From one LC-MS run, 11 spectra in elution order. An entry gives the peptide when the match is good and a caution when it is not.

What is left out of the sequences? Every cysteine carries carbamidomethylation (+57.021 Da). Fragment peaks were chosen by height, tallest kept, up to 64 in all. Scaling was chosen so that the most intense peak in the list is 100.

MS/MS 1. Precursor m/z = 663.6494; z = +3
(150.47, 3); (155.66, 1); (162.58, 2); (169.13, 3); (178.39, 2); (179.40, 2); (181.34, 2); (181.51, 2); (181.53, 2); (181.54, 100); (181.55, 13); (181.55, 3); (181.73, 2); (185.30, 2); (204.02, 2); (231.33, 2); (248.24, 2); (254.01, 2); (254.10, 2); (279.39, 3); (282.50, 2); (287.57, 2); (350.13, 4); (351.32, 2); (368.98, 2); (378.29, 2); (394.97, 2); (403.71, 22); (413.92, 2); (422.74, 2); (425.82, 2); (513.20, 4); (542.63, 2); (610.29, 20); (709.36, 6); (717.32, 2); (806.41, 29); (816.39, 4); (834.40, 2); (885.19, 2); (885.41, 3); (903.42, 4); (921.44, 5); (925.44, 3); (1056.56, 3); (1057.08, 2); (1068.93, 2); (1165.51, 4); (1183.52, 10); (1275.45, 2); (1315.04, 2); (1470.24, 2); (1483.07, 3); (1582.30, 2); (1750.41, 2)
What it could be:
* EEGKGAVYSFDPVGSYQR (prob. 90%)
Theoretical neutral mass: 1987.9276 Da
Error: -0.6 ppm
Organism: Homo sapiens
Ion assignments: internal-SFD = 350.13; y7^2 = 403.71; internal-YSFD = 513.20; y5 = 610.29; y6 = 709.36; y7 = 806.41; b8-H2O = 816.39; b8 = 834.40; b9-H2O = 903.42; b9 = 921.44; b11-H2O = 1165.51; b11 = 1183.52

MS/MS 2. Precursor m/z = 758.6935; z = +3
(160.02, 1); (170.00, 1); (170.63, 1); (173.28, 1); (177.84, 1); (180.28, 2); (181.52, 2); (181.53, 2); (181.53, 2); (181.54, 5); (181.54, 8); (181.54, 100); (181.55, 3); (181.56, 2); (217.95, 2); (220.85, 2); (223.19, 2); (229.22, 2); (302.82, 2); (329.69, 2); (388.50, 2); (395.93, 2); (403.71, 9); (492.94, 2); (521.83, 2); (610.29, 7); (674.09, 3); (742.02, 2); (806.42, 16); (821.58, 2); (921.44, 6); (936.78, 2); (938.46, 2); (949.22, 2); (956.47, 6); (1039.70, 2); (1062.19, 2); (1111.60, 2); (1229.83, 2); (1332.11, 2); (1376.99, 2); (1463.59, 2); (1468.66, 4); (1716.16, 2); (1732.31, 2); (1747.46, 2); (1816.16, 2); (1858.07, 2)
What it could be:
* GLDEEGKGAVYSFDPVGSYQR (prob. 60%)
Ion assignments: y7^2 = 403.71; y5 = 610.29; y7 = 806.42; y8 = 921.44; b10-H2O = 938.46; b10 = 956.47; b14 = 1468.66

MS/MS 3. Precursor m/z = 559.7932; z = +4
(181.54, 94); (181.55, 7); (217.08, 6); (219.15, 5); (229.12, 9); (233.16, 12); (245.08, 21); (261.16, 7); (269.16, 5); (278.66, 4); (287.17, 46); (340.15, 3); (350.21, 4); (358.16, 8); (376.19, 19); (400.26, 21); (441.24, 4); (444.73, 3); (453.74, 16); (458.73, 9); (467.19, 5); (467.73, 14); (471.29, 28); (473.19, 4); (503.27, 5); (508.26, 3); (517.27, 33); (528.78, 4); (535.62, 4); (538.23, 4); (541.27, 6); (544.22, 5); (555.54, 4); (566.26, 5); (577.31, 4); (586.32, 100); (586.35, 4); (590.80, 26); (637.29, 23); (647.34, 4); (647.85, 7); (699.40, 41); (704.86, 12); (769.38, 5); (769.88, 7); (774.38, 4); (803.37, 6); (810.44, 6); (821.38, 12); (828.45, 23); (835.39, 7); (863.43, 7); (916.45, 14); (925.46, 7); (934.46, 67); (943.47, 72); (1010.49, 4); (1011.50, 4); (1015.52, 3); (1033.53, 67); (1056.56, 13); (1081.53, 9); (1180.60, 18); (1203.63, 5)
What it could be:
* VAEEHAPSIVFIDEIDAIGT(-18.01)K (prob. 85%)
Theoretical neutral mass: 2235.1423 Da
Error: +0.6 ppm
Organism: Homo sapiens
Ion assignments: internal-DE-CO = 217.08; internal-ID = 229.12; internal-FI-CO = 233.16; internal-DE = 245.08; internal-FI = 261.16; y3-H2O = 269.16; y3 = 287.17; internal-IDE-H2O = 340.15; y7^2 = 350.21; internal-IDE = 358.16; internal-FID = 376.19; y4 = 400.26; b9-H2O^2 = 458.73; internal-AEEH = 467.19; b9^2 = 467.73; y5 = 471.29; internal-DEID = 473.19; b10-H2O^2 = 508.26; b10^2 = 517.27; y10^2 = 528.78; prec-NH3^4 = 555.54; b5 = 566.26; y6 = 586.32; b11^2 = 590.80; b6 = 637.29; b12^2 = 647.34; y7 = 699.40; b13^2 = 704.86; b14^2 = 769.38; b14^2 isotope = 769.88; b8-H2O = 803.37; y8-H2O = 810.44; b8 = 821.38; y8 = 828.45; b9-H2O = 916.45; y9-H2O = 925.46; b9 = 934.46; y9 = 943.47; b10-H2O = 1015.52; b10 = 1033.53; y10 = 1056.56; b11 = 1180.60; y11 = 1203.63

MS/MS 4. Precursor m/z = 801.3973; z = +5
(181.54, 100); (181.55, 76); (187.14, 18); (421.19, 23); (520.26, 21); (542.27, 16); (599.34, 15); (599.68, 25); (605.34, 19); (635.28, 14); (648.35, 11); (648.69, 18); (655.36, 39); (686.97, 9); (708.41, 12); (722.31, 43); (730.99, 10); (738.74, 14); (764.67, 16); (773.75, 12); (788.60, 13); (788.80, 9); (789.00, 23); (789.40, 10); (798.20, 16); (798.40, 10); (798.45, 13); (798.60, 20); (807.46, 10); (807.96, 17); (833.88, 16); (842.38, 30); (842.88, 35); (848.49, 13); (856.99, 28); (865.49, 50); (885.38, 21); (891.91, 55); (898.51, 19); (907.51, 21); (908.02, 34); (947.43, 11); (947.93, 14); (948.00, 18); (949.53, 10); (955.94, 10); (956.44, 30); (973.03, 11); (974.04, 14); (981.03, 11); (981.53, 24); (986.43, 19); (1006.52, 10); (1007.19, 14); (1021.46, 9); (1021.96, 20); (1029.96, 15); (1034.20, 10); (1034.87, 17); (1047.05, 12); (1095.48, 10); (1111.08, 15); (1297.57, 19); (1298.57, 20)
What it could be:
* YQIHIPLPPKIDPTVTM(+15.99)MQ(+0.98)VEEKPDVTYSDVGGCK (prob. 60%)
* YQIHIPLPPKIDPTVTMM(+15.99)Q(+0.98)VEEKPDVTYSDVGGCK (prob. 35%)
Organism: Homo sapiens
Ion assignments, assuming the first: y4 = 421.19; y5 = 520.26; b4 = 542.27; b16^3 = 605.34; y6 = 635.28; b5 = 655.36; b12^2 = 708.41; y7 = 722.31; prec-CH4SO^5 = 788.60; prec-CH4SO^5 isotope = 788.80; prec-CH4SO^5 2nd isotope = 789.00; b14-H2O^2 = 798.45; b14^2 = 807.46; b14^2 isotope = 807.96; y15^2 = 842.38; y15^2 isotope = 842.88; b15^2 = 856.99; b7 = 865.49; y8 = 885.38; y16^2 = 891.91; b16-H2O^2 = 898.51; b16^2 = 907.51; b16^2 isotope = 908.02; y17-H2O^2 = 947.43; y17-H2O^2 isotope = 947.93; y17^2 = 956.44; b17^2 = 981.03; b17^2 isotope = 981.53; y9 = 986.43; b26^3 = 1006.52; y18^2 = 1021.96; y19^2 = 1095.48; b19^2 = 1111.08; y12 = 1297.57; y12 isotope = 1298.57

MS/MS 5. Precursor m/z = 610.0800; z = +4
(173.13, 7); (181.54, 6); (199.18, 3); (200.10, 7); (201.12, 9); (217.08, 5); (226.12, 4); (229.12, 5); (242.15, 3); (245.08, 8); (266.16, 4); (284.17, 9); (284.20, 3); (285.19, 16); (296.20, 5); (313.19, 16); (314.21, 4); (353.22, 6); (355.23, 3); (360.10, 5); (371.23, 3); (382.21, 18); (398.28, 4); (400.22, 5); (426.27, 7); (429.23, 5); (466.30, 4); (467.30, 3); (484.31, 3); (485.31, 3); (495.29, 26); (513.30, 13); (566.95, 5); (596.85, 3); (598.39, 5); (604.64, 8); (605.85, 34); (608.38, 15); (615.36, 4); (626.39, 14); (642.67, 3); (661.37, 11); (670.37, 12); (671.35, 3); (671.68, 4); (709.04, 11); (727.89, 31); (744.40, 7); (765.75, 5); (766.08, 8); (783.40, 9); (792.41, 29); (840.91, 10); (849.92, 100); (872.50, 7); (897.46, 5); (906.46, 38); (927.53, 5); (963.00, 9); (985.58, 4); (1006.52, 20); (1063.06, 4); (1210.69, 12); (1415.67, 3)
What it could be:
* AAGIISLLDEDEPQLKEFALHK (prob. 99%)
Theoretical neutral mass: 2436.2900 Da
Error: +0.3 ppm
Organism: Homo sapiens
Ion assignments: internal-IS-CO = 173.13; b3 = 200.10; internal-IS = 201.12; internal-DE-CO = 217.08; internal-PQ = 226.12; internal-LD = 229.12; internal-QL = 242.15; internal-DE = 245.08; y2-H2O = 266.16; y2 = 284.17; internal-GII = 284.20; a4 = 285.19; internal-IIS-H2O = 296.20; b4 = 313.19; internal-IIS = 314.21; internal-LKE-H2O = 353.22; internal-AGII = 355.23; internal-DED = 360.10; internal-LKE = 371.23; a5 = 398.28; b5 = 426.27; internal-SLLD = 429.23; internal-PQLK = 467.30; a6 = 485.31; b6-H2O = 495.29; b6 = 513.30; y14^3 = 566.95; y10-H2O^2 = 596.85; a7 = 598.39; y15^3 = 604.64; y10^2 = 605.85; b7-H2O = 608.38; y5 = 615.36; b7 = 626.39; y11-H2O^2 = 661.37; y11^2 = 670.37; y17^3 = 671.35; y17^3 isotope = 671.68; y18^3 = 709.04; y12^2 = 727.89; y6 = 744.40; y20^3 = 765.75; y20^3 isotope = 766.08; y13-H2O^2 = 783.40; y13^2 = 792.41; y14-H2O^2 = 840.91; y14^2 = 849.92; y7 = 872.50; y15-H2O^2 = 897.46; y15^2 = 906.46; y16^2 = 963.00; y8 = 985.58; y17^2 = 1006.52; y18^2 = 1063.06; y10 = 1210.69

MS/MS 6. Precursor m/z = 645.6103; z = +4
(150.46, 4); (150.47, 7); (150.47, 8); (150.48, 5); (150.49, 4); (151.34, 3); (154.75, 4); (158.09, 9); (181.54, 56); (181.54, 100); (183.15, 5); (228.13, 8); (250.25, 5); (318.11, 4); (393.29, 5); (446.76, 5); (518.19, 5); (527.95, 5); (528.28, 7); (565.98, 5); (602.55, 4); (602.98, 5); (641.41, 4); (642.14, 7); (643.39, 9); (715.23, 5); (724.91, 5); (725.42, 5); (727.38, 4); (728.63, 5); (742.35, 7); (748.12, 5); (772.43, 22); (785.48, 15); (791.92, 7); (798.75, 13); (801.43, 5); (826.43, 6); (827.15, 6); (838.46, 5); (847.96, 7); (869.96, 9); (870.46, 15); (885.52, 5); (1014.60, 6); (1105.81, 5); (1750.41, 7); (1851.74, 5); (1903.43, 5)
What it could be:
* DPIISTHLAKLYDNLLEQNLIR (prob. 60%)
Ion assignments: y1-NH3 = 158.09; b14^3 = 527.95; b14^3 isotope = 528.28; y5 = 643.39; y6 = 772.43; b15^2 = 847.96; y7 = 885.52

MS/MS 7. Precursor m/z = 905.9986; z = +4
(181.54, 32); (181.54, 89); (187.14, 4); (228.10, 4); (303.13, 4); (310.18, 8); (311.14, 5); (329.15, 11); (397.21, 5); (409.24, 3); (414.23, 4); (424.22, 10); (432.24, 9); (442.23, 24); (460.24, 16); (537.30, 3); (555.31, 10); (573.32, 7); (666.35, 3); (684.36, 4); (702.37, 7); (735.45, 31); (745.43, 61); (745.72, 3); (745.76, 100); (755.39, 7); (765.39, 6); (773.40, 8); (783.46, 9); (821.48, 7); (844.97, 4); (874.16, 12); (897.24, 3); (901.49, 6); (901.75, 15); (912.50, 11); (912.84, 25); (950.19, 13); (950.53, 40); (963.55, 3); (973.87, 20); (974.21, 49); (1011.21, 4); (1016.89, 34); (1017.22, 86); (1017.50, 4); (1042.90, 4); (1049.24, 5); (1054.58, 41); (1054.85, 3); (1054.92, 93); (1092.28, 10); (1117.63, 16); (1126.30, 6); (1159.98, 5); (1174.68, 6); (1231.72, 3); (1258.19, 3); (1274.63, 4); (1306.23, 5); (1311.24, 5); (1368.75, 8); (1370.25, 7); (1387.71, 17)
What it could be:
* SGTTLLEALDCILPPTRPTDKPLRLPLQDVYK (prob. 90%)
Theoretical neutral mass: 3619.9648 Da
Error: +0.1 ppm
Ion assignments: b3-H2O = 228.10; y2 = 310.18; b4-H2O = 329.15; y3 = 409.24; a5 = 432.24; b5-H2O = 442.23; b5 = 460.24; b6-H2O = 555.31; b6 = 573.32; b7-H2O = 684.36; b7 = 702.37; y12^2 = 735.45; y19^3 = 745.43; y19^3 isotope = 745.76; b8-H2O = 755.39; b8 = 773.40; y22^3 = 874.16; prec-H2O^4 = 901.49; prec-NH3^4 = 901.75; y23^3 = 912.50; y23^3 isotope = 912.84; y24^3 = 950.19; y24^3 isotope = 950.53; y25^3 = 973.87; y25^3 isotope = 974.21; y26^3 = 1016.89; y26^3 isotope = 1017.22; y27^3 = 1054.58; y27^3 isotope = 1054.92; y28^3 = 1092.28; y19^2 = 1117.63; b12 = 1274.63; b13 = 1387.71

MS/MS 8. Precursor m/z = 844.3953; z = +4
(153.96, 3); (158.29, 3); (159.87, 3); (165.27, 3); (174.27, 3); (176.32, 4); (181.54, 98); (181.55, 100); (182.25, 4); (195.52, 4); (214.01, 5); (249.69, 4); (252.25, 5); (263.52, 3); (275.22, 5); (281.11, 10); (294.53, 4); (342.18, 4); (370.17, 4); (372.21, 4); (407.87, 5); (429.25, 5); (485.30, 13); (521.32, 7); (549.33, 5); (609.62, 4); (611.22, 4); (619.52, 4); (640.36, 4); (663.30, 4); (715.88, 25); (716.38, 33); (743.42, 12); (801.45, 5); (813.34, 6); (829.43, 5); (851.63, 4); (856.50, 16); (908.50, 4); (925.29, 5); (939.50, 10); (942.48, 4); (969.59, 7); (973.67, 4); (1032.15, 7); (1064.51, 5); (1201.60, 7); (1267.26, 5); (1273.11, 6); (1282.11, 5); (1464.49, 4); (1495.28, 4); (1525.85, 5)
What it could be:
* RPYGVGLLIAGYDDMGPHIFQTCPSANYFD (prob. 60%)
Ion assignments: y2 = 281.11; b7^2 = 372.21; b9^2 = 485.30; b11^2 = 549.33; b7 = 743.42; y7 = 813.34; b8 = 856.50; b9 = 969.59; b28^3 = 1032.15; b22^2 = 1201.60; b23-NH3^2 = 1273.11

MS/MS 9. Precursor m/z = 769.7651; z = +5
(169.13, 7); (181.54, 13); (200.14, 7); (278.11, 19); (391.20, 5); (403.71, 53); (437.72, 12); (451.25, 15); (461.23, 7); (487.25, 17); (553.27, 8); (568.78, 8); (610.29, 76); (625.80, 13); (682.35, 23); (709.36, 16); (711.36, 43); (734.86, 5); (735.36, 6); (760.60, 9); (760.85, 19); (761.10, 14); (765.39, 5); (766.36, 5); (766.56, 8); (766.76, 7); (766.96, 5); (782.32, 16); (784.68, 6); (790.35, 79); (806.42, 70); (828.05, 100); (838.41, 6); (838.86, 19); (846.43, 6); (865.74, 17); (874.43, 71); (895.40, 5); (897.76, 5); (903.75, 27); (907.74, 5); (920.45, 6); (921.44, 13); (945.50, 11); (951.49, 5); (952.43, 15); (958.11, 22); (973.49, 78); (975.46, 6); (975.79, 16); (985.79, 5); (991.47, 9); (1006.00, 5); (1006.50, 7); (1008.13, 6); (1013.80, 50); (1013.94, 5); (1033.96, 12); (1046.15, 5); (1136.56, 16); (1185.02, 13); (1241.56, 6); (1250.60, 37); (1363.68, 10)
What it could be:
* RFFPYYVYNIIGGLDEEGKGAVYSFDPVGSYQR, carrying a calcium ion in place of two protons (+37.947 Da) at an undetermined site (prob. 40%)
Ion assignments: internal-YN = 278.11; internal-YNI = 391.20; y7^2 = 403.71; b6^2 = 437.72; b3 = 451.25; y8^2 = 461.23; b7^2 = 487.25; y4 = 553.27; b8^2 = 568.78; y5 = 610.29; b9^2 = 625.80; b10^2 = 682.35; y6 = 709.36; b5 = 711.36; prec-NH3^5 = 766.36; prec-NH3^5 isotope = 766.56; prec-NH3^5 2nd isotope = 766.76; prec-NH3^5 3rd isotope = 766.96; y22^3 = 790.35; y7 = 806.42; y23^3 = 828.05; a6 = 846.43; y24^3 = 865.74; b6 = 874.43; y25^3 = 903.75; y8 = 921.44; a7 = 945.50; y26^3 = 958.11; b7 = 973.49; b25^3 = 975.46; b25^3 isotope = 975.79; b26^3 = 1013.80; y18^2 = 1013.94; b27^3 = 1046.15; b8 = 1136.56; y22^2 = 1185.02; y23^2 = 1241.56; b9 = 1250.60; b10 = 1363.68

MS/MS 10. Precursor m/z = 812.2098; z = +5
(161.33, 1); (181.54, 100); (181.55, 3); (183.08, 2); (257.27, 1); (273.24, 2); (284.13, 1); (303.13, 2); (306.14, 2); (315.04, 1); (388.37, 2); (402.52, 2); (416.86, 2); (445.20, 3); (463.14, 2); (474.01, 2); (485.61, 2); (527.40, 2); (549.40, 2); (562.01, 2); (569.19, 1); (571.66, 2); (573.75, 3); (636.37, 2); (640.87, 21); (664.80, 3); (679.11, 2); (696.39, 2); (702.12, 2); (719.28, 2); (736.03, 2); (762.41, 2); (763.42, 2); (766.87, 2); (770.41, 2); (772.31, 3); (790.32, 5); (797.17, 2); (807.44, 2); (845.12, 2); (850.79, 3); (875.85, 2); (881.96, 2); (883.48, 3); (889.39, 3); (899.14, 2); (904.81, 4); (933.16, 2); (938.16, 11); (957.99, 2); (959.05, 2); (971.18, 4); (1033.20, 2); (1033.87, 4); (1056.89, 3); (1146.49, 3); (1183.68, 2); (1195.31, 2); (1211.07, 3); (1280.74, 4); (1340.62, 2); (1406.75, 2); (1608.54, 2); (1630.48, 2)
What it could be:
* SGSAADTQ(+0.98)AVADAVTYQLGFHSIELNEPPLVHTAASLFK (prob. 85%)
Theoretical neutral mass: 4056.0116 Da
Error: +0.2 ppm
Organism: Homo sapiens
Ion assignments: b4 = 303.13; y6 = 636.37; y12^2 = 640.87; y13-H2O^2 = 696.39; b8 = 719.28; y14^2 = 762.41; b9-H2O = 772.31; b9 = 790.32; y22^3 = 807.44; y16^2 = 883.48; b10 = 889.39; y25^3 = 938.16; y26^3 = 971.18; y28^3 = 1033.20; y29^3 = 1056.89; b13 = 1146.49; y11 = 1183.68; b24^2 = 1211.07; y12 = 1280.74; y25^2 = 1406.75

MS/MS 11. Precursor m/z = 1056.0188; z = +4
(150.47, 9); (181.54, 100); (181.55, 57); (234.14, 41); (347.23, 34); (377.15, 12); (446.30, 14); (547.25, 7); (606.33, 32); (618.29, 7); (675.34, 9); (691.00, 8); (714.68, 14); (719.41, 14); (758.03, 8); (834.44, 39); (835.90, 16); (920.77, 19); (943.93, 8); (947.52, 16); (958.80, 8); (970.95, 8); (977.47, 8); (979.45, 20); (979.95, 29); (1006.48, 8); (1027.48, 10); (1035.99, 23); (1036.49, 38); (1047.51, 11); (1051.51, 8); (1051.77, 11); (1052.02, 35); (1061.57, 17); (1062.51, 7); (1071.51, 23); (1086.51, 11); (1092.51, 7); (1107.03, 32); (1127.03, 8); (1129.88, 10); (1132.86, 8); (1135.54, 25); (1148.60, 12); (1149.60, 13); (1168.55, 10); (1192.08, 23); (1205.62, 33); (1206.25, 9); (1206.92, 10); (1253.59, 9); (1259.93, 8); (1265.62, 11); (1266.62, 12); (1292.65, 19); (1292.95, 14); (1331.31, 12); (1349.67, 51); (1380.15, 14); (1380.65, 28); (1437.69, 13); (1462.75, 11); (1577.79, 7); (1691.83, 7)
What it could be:
* FRPD(-18.01)MEEEEAKNLVSEAIAAGIFNDLGSGSNIDLCVISK (prob. 20%)
* FRPDMEEE(-18.01)EAKNLVSEAIAAGIFNDLGSGSNIDLCVISK (prob. 15%)
* FRPDMEEEE(-18.01)AKNLVSEAIAAGIFNDLGSGSNIDLCVISK (prob. 15%)
* FRPDME(-18.01)EEEAKNLVSEAIAAGIFNDLGSGSNIDLCVISK (prob. 15%)
Ion assignments, assuming the first: y2 = 234.14; y3 = 347.23; internal-FND = 377.15; y4 = 446.30; y5 = 606.33; y13^2 = 675.34; b18^3 = 691.00; b19^3 = 714.68; y6 = 719.41; y7 = 834.44; b14^2 = 835.90; b16^2 = 943.93; y8 = 947.52; b17^2 = 979.45; b17^2 isotope = 979.95; b18-NH3^2 = 1027.48; b18^2 = 1035.99; b18^2 isotope = 1036.49; prec-H2O^4 = 1051.51; prec-NH3^4 = 1051.77; prec-NH3^4 isotope = 1052.02; y9 = 1061.57; b19-H2O^2 = 1062.51; b19^2 = 1071.51; b20^2 = 1107.03; b21-NH3^2 = 1127.03; b32^3 = 1129.88; b21^2 = 1135.54; y10 = 1148.60; y10 isotope = 1149.60; b22^2 = 1192.08; y11 = 1205.62; b23^2 = 1265.62; y12 = 1292.65; y13 = 1349.67; b25^2 = 1380.15; b25^2 isotope = 1380.65; y14 = 1462.75; y15 = 1577.79; y16 = 1691.83

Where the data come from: Species sampled: Homo sapiens. Recorded for this sample: strain: HCT116; material: cells; genotype: RPN11 biotin-TEV tagged knock-in; treatment: in situ SDA UV crosslinking. Cleavage enzyme: trypsin. The experiment used Orbitrap Eclipse as its mass spectrometer.